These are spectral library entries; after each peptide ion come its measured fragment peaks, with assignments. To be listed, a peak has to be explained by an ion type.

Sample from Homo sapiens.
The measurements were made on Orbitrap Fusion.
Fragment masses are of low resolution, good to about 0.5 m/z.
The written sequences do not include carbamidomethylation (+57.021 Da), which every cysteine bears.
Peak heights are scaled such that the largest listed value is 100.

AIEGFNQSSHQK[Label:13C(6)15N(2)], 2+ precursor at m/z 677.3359
m/z 120.13 (I=16) immonium F
m/z 137.12 (I=9) y1-H2O
m/z 155.13 (I=7) y1
m/z 157.11 (I=100) a2
m/z 185.16 (I=42) b2
m/z 265.15 (I=7) y2-H2O
m/z 266.17 (I=16) y2-NH3
m/z 283.18 (I=10) y2
m/z 418.93 (I=5) y7(2+)
m/z 420.24 (I=17) y3
m/z 492.34 (I=5) y8(2+)
m/z 507.30 (I=12) y4
m/z 520.86 (I=11) y9(2+)
m/z 576.51 (I=23) y10-H2O(2+)
m/z 585.46 (I=7) y10(2+)
m/z 594.36 (I=21) y5
m/z 595.33 (I=6) y5 isotope
m/z 705.32 (I=10) y6-NH3
m/z 722.35 (I=10) y6
m/z 836.37 (I=29) y7
m/z 837.40 (I=11) y7 isotope
m/z 983.46 (I=9) y8
m/z 984.45 (I=6) y8 isotope
m/z 1022.53 (I=5) y9-H2O
m/z 1023.43 (I=11) y9-NH3
m/z 1024.46 (I=5) y9-NH3 isotope
m/z 1040.47 (I=35) y9
m/z 1041.48 (I=21) y9 isotope
m/z 1151.52 (I=14) y10-H2O
m/z 1152.44 (I=12) y10-H2O isotope
m/z 1169.49 (I=33) y10
m/z 1170.47 (I=19) y10 isotope
Assignment confidence: firm

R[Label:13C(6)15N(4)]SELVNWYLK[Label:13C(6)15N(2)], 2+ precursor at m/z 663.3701
m/z 136.14 (I=100) immonium Y
m/z 155.06 (I=58) y1
m/z 159.04 (I=82) immonium W
m/z 250.14 (I=11) y2-H2O
m/z 251.09 (I=12) y2-NH3
m/z 268.15 (I=37) y2
m/z 355.26 (I=13) b6(2+) or a3
m/z 383.17 (I=9) b3
m/z 431.26 (I=20) y3
m/z 448.34 (I=10) b7(2+)
m/z 496.30 (I=14) b4
m/z 595.32 (I=17) b5
m/z 691.35 (I=8) b6-H2O
m/z 709.37 (I=92) b6
m/z 710.37 (I=27) b6 isotope
m/z 895.41 (I=72) b7
m/z 896.38 (I=34) b7 isotope
m/z 1058.46 (I=51) b8
m/z 1059.47 (I=30) b8 isotope
m/z 1143.57 (I=27) a9
m/z 1171.51 (I=13) b9
m/z 1172.58 (I=12) b9 isotope
Assignment confidence: firm